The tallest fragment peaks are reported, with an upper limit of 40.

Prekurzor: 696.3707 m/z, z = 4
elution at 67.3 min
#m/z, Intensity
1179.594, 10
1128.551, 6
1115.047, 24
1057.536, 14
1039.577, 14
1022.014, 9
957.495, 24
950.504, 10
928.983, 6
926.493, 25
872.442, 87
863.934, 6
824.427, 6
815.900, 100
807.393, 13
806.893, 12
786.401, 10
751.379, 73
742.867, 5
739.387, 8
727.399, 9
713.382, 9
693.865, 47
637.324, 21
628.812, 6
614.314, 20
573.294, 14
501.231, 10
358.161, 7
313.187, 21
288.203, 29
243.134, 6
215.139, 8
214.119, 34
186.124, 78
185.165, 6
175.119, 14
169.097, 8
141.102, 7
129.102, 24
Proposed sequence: NVVLKDAEGILEDLQSYRGAGHEIR [firm]
Modifications: none | Formula: C120H196N36O40 | Calculated monoisotopic mass: 2781.4410 Da | Precursor error: +4.6 ppm | From protein: CYFIP-related Rac1 interactor B (CYRIB, Q9NUQ9)
Peak annotations:
- 175.119: y1
- 288.203: y2
- 739.387: y7
- 573.294: y10 2+
- 637.324: y11 2+
- 693.865: y12 2+
- 751.379: y13 2+
- 815.900: y14 2+
- 872.442: y15 2+
- 928.983: y16 2+
- 957.495: y17 2+
- 1022.014: y18 2+
- 1057.536: y19 2+
- 1115.047: y20 2+
- 786.401: y21 3+
- 214.119: b2
- 313.187: b3
- 926.493: b9
- 1039.577: b10
- 1128.551: y10-NH3
- 628.812: y11-NH3 2+
- 742.867: y13-NH3 2+
- 806.893: y14-H2O 2+
- 807.393: y14-NH3 2+
- 863.934: y15-NH3 2+
- 186.124: a2
- 215.139: LE-CO internal
- 243.134: LE internal
- 358.161: LED internal

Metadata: Taxon: Homo sapiens. Recorded for this sample: clinical group: histologically normal; time: adult; material: natural killer cells; extract: basic reversed-phase peptide fractionation; method: basic reversed-phase fractionation, LTQ Orbitrap Elite; fraction: 16. Spectra were acquired by HCD fragmentation.